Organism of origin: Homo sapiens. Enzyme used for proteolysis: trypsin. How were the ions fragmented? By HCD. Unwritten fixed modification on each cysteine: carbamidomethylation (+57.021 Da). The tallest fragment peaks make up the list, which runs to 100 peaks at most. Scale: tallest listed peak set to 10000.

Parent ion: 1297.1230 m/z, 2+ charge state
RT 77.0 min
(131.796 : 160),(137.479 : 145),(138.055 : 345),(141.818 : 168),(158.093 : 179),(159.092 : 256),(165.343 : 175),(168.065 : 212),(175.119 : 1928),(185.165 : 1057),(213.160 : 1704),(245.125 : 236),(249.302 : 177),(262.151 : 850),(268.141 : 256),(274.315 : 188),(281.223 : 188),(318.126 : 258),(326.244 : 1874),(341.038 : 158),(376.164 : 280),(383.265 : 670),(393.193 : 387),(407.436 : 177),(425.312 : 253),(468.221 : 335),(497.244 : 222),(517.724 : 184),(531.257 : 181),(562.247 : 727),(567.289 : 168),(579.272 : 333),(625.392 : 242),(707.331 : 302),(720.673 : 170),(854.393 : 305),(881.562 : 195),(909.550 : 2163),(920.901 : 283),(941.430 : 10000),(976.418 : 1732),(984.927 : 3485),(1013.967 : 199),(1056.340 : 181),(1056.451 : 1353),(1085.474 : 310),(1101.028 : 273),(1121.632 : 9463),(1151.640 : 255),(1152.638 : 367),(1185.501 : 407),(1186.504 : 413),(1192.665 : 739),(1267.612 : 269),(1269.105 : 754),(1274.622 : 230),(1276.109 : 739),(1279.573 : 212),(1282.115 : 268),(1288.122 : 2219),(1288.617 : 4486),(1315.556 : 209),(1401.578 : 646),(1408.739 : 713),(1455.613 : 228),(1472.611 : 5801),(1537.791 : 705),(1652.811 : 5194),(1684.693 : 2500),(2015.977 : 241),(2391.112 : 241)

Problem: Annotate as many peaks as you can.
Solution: y1-NH3 = 158.093, imm W = 159.092, y1 = 175.119, a2 = 185.165, b2 = 213.160, y2-NH3 = 245.125, y2 = 262.151, WM internal = 318.126, b3 = 326.244, y3-NH3 = 376.164, VLVA internal = 383.265, y3 = 393.193, b4 = 425.312, QRPD internal = 497.244, y4-NH3 = 562.247, y4 = 579.272, b6 = 625.392, y5 = 707.331, y6 = 854.393, a8 = 881.562, b8 = 909.550, y15^2+ = 920.901, y7 = 941.430, y16-NH3^2+ = 976.418, y16^2+ = 984.927, y8 = 1056.451, b19^2+ = 1101.028, b10 = 1121.632, y9 = 1185.501, y9 M+1 = 1186.504, b11 = 1192.665, parent-H2O^2+ = 1288.122, parent-NH3^2+ = 1288.617, y11 = 1401.578, b13 = 1408.739, y12 = 1472.611, b14 = 1537.791, b15 = 1652.811, y14 = 1684.693

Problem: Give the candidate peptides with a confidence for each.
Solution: IVLVAEQRPDASEEDSFQWMSR (confidence 99%)

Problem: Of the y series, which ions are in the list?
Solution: y1, y2, y3, y4, y5, y6, y7, y8, y9, y11, y12, y14, y15 and y16.

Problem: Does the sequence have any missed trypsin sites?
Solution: Zero.